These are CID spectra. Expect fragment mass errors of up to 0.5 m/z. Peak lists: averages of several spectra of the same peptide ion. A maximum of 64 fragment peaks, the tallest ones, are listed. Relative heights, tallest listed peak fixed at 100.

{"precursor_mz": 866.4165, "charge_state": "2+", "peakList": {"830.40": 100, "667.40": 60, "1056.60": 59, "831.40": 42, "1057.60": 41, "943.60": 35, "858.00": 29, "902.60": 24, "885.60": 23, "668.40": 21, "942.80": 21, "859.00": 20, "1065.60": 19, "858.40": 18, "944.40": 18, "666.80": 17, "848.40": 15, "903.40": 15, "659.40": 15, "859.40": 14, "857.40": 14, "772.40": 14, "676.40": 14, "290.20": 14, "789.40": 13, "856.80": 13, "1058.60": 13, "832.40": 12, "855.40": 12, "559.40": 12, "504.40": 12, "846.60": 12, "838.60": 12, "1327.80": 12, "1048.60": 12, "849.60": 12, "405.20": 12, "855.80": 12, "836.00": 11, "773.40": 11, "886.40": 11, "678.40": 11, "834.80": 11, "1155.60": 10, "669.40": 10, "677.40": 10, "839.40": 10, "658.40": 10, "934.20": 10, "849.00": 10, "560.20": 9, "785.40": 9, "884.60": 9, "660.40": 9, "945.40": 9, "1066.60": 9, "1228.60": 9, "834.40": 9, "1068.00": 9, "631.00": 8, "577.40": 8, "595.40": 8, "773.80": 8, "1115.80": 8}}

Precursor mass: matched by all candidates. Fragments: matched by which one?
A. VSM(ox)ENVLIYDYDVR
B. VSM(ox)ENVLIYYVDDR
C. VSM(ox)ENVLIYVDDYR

Answer: B

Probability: 99%
Annotated peaks:
ion	m/z
y6	830.40
y5	667.40
y8	1056.60
y6 isotope	831.40
y8 isotope	1057.60
y7	943.60
b8	902.60
b8-NH3	885.60
y5 isotope	668.40
b9	1065.60
y7 isotope	944.40
b8 isotope	903.40
b6-NH3	659.40
parent-H2O 2+	857.40
b7-NH3	772.40
b6	676.40
y2	290.20
b7	789.40
y4	504.40
b11	1327.80
b9-NH3	1048.60
y3	405.20
b8-NH3 isotope	886.40
y9	1155.60
b6-H2O	658.40
b8-H2O	884.60
b9 isotope	1066.60
b10	1228.60
b5	577.40